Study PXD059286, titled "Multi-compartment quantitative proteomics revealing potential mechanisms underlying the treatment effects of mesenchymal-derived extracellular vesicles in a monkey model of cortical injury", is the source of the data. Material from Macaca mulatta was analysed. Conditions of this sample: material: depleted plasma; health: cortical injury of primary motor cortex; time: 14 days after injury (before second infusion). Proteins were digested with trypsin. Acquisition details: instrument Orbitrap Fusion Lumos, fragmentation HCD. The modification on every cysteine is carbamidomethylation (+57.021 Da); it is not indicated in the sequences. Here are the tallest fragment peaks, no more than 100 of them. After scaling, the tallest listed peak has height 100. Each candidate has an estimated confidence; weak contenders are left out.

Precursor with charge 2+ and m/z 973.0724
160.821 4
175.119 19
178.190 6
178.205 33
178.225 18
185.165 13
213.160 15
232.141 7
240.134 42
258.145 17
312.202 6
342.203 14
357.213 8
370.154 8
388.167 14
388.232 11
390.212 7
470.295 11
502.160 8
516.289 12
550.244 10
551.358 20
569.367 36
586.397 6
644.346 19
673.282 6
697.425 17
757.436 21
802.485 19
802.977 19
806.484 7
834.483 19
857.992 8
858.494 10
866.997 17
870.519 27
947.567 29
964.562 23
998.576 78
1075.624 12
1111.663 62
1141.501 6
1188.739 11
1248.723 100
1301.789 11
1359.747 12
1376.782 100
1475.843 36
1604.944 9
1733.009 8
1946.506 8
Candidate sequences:
1) VIEKVQHIQLLQQNVR, near certain, 99%
PTMs: none | Chemical formula: C86H149N27O24 | Monoisotopic mass: 1944.1269 Da | Precursor error: +1.7 ppm | Backbone bonds with an ion: 13 of 15 | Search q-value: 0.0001 | Order not fixed by the main ion series: V1-I2, N14-V15
Ion assignments:
* 1376.782 = y11+
* 1248.723 = y10+
* 998.576 = y8+
* 1111.663 = y9+
* 240.134 = int. EK-H2O
* 1475.843 = y12+
* 569.367 = b5+
* 947.567 = b8+
* 870.519 = y7+
* 964.562 = precursor-NH3++
* 757.436 = y6+
* 551.358 = b5-H2O+
* 644.346 = y5+
* 802.485 = y13++
* 175.119 = y1+
* 834.483 = b7+
* 866.997 = y14++
* 697.425 = b6+
* 258.145 = int. EK
* 213.160 = b2+
* 342.203 = b3+
* 185.165 = a2+
* 1075.624 = b9+
* 1359.747 = y11-NH3+
* 516.289 = y4+
* 470.295 = b4+
* 388.232 = y3+
* 1301.789 = b11+
* 858.494 = y14-NH3++
* 1733.009 = y14+
* 357.213 = int. EKV
* 857.992 = y14-H2O++